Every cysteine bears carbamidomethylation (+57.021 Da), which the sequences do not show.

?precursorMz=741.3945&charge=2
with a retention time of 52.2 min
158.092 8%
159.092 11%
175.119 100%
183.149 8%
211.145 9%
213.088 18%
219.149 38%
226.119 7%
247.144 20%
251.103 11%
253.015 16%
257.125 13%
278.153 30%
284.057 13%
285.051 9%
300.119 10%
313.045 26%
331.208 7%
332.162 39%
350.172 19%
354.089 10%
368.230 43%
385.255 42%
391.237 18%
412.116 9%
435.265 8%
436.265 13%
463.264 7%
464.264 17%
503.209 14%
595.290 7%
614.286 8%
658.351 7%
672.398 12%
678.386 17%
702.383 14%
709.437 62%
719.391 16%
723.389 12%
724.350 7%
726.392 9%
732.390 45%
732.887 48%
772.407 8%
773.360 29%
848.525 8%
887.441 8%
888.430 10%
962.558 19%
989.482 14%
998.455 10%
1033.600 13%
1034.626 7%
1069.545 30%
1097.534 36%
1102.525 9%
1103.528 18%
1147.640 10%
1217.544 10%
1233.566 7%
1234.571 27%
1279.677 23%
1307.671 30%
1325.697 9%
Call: (+42.01)-STSNANRPQVPLR - strong, 90%
Modified residues: acetylation on the N-terminus; Molecular formula: C61H104N22O21; Calculated mass: 1480.7746 Da; Bonds covered: 4 of 12; Organism: Bombyx mori; Measured neutral mass: 1480.774 Da; Residues whose order the peaks leave open: S1-A5, N6-R7, P8-V10, P11-L12
Ion assignments: 175.119 is y1; 385.255 is y3; 709.437 is y6; 503.209 is b5; 773.360 is b7; 1097.534 is b10; 1307.671 is b12; 158.092 is y1-NH3; 368.230 is y3-NH3; 962.558 is y8-NH3; 1033.600 is y9-NH3; 1147.640 is y10-NH3; 213.088 is b2-H2O; 300.119 is b3-H2O; 1069.545 is a10; 1279.677 is a12; 732.390 is precursor-H2O^2; 732.887 is precursor-NH3^2; 183.149 is internal PL-CO; 211.145 is internal PL; 226.119 is internal PQ

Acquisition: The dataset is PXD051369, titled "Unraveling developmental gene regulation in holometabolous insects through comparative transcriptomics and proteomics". This one is from Bombyx mori. Cleavage enzyme: trypsin. Instrument used: Orbitrap Exploris 480. Fragmentation used: HCD.